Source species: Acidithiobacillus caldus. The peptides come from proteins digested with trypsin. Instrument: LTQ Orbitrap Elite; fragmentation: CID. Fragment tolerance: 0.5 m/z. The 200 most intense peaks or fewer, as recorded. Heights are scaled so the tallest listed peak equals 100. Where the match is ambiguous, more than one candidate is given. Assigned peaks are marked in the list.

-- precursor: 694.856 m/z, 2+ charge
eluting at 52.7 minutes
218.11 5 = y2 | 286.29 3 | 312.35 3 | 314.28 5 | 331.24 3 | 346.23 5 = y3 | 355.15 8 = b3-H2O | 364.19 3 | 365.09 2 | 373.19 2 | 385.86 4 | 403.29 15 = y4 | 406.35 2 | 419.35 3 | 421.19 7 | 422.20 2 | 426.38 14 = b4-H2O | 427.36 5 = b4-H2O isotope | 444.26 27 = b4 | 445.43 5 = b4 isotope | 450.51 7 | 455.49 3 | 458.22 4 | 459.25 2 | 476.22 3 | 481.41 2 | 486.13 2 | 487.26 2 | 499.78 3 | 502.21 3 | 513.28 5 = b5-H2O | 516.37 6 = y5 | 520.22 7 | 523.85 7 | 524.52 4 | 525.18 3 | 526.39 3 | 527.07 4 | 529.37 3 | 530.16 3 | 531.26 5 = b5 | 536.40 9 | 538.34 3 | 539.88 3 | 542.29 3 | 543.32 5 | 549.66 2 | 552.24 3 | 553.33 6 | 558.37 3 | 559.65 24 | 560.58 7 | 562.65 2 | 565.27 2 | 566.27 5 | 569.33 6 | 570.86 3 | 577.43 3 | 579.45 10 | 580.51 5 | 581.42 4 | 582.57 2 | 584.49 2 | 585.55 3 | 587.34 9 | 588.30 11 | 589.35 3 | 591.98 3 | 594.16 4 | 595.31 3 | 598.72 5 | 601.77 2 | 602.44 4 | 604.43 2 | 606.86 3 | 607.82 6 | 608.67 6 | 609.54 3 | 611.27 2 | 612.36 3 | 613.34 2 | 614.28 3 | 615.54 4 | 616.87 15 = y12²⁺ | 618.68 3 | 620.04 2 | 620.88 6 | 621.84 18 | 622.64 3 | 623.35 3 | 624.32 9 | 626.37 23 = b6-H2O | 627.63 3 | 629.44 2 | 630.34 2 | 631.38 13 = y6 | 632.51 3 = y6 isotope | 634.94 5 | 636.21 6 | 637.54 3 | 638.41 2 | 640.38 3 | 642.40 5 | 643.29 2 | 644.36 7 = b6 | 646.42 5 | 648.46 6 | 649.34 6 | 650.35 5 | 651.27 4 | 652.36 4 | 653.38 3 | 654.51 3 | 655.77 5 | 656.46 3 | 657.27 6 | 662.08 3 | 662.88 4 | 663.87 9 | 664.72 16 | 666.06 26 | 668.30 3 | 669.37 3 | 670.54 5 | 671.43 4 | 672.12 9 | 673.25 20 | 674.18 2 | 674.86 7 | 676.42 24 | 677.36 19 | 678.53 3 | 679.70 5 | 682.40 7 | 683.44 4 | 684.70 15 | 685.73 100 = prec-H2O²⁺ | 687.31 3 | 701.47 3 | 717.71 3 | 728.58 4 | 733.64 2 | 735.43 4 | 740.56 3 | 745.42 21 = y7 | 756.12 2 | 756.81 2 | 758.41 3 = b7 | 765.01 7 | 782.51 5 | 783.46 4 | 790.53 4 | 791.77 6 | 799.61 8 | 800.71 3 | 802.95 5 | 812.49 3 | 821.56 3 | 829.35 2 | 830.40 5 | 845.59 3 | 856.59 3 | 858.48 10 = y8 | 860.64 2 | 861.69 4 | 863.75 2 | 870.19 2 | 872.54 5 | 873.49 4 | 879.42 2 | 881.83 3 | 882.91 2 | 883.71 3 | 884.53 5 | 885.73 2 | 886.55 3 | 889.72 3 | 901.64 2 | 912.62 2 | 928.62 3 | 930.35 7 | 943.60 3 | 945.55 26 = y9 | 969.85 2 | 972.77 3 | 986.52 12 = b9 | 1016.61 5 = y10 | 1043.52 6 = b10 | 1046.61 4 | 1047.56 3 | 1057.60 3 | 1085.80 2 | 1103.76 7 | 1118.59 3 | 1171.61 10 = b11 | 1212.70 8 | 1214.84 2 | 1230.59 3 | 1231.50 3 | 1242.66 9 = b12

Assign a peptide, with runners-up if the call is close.
(+43.01)-LESASLNDLGQAK - 90%

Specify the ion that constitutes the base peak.
The ion at m/z 685.73 is prec-H2O²⁺, corresponding to the whole peptide after loss of water.

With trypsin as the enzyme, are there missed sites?
No missed cleavages.

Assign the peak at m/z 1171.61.
The identity of the m/z 1171.61 peak is b11: the first 11 residues (LESASLNDLGQ), charge 1+.

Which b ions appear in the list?
b4, b5, b6, b7, b9, b10, b11 and b12.